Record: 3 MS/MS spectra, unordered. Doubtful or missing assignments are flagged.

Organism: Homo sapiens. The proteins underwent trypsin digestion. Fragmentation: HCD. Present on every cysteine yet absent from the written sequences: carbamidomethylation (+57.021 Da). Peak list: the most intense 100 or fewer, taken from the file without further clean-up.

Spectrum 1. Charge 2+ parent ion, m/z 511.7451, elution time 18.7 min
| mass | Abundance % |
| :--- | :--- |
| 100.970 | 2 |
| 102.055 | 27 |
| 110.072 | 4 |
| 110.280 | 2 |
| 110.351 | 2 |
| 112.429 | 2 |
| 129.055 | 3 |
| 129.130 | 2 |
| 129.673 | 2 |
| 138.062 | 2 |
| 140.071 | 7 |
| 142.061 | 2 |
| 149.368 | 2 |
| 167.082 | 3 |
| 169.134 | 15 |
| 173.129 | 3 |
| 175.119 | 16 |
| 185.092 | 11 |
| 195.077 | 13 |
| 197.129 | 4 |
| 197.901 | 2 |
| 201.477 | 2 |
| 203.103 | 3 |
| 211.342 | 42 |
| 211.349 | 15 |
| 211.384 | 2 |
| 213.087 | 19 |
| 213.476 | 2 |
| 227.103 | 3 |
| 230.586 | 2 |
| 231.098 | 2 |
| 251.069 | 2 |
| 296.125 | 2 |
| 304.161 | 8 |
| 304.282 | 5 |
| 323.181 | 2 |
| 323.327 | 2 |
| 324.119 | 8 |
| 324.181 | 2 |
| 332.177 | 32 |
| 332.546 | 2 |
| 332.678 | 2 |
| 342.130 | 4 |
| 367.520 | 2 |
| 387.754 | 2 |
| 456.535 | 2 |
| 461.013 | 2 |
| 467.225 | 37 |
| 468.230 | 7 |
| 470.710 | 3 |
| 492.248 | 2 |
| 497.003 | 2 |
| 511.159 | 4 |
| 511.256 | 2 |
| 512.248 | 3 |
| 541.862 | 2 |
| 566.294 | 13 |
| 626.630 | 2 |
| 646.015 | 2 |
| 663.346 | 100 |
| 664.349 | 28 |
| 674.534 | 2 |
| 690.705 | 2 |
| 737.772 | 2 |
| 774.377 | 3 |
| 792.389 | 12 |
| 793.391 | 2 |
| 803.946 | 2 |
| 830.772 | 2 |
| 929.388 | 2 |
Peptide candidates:
- ETQ[+0.9840]PVYER [99%]
PTMs: deamidation on Q3
Molecular formula: C44H67N11O17
Bond coverage: 6 of 7
Observed mass: 1021.476 Da
Order taken from the database: E1-T2
Ions assigned:
  663.346 y5
  467.225 y3
  332.177 y5 2+
  664.349 y5 M+1
  102.055 a1
  213.087 b2-H2O
  175.119 y1
  169.134 internal-PV-CO
  566.294 y4
  792.389 y6
  304.161 y2
  468.230 y3 M+1
  342.130 b3-H2O
  197.129 internal-PV
  774.377 y6-H2O
  227.103 internal-Q[+0.9840]P
  203.103 a2
  231.098 b2
  793.391 y6 M+1
  332.678 y5 2+ M+1

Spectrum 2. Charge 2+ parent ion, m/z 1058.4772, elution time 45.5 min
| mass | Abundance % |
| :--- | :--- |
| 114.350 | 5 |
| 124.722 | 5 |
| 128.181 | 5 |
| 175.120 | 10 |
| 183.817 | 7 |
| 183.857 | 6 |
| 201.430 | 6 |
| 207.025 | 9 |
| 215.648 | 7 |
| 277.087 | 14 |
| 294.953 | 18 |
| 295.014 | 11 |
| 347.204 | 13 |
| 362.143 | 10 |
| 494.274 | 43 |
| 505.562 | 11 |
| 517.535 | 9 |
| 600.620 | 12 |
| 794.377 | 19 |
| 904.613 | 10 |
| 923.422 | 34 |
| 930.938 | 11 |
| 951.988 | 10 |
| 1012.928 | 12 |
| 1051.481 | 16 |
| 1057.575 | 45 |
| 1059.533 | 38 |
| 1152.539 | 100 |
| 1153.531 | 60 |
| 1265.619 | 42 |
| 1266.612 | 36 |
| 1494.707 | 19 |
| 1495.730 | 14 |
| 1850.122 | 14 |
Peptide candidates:
- VDM[+15.9949]EMTQLTQENADFATR [75%]
- VDMEM[+15.9949]TQLTQENADFATR [20%]
The peaks do not settle the modification site.
Observed mass: 2114.940 Da
Ions assigned for the leading candidate:
  1152.539 y10
  494.274 y4
  1265.619 y11
  1266.612 y11 M+1
  923.422 y8
  1494.707 y13
  794.377 y7
  1051.481 y9
  277.087 internal-M[+15.9949]E
  347.204 y3
  175.120 y1
  362.143 b3

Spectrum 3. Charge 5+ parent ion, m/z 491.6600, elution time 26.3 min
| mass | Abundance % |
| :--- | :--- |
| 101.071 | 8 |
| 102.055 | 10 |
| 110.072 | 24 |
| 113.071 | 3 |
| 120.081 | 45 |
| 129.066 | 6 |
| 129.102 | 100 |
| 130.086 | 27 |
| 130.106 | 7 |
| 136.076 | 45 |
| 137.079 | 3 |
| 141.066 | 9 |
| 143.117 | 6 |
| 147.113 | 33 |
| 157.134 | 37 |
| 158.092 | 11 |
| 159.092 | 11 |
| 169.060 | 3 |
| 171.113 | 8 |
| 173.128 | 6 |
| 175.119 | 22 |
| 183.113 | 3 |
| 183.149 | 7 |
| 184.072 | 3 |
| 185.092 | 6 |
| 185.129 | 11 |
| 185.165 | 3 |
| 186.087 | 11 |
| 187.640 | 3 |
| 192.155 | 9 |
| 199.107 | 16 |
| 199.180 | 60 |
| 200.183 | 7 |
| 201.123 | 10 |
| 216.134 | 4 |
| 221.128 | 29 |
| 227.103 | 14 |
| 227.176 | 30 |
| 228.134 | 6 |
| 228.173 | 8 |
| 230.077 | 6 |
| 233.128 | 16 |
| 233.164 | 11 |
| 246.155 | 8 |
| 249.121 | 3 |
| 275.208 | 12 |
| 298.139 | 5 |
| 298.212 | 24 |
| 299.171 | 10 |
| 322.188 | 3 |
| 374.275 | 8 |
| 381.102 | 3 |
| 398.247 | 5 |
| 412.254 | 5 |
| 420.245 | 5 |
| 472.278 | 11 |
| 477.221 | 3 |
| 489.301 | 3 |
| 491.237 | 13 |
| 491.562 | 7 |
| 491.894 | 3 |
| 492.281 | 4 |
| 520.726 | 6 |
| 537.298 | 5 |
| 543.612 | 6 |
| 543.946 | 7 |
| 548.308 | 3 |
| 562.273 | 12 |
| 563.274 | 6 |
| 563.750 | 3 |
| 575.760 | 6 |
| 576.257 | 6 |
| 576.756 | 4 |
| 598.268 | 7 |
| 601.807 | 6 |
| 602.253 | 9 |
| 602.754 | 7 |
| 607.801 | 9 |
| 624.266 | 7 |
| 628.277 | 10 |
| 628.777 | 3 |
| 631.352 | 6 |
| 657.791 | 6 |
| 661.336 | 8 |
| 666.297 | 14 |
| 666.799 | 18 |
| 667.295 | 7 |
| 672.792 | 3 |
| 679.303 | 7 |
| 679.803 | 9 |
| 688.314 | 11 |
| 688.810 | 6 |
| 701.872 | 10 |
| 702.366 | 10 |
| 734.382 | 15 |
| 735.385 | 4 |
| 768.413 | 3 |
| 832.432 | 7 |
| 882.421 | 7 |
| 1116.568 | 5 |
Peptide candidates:
- LIAINANDPEASKFHDIDDVKK as its M+1 isotope [90%]
PTMs: none
Molecular formula: C108H173N29O36
Bond coverage: 10 of 21
Observed mass: 2453.264 Da (M+1 peak)
Order taken from the database: I4-D8, P9-E10, A11-K13, F14-H15, D16-D18
Ions assigned:
  129.102 y1-H2O
  199.180 a2
  120.081 immonium F
  147.113 y1
  227.176 b2
  130.086 y1-NH3
  298.212 b3
  110.072 immonium H
  734.382 b14-NH3 2+
  275.208 y2
  472.278 y4-NH3
  701.872 y12 2+
  102.055 immonium E
  299.171 internal-AIN
  374.275 y3
  543.946 y14 3+ M+1
  832.432 y7
  130.106 y1-H2O M+1
  200.183 a2 M+1
  543.612 y14 3+
  298.139 internal-PEA
  1116.568 y9
  412.254 internal-IAIN
  489.301 y4
  187.640 y3 2+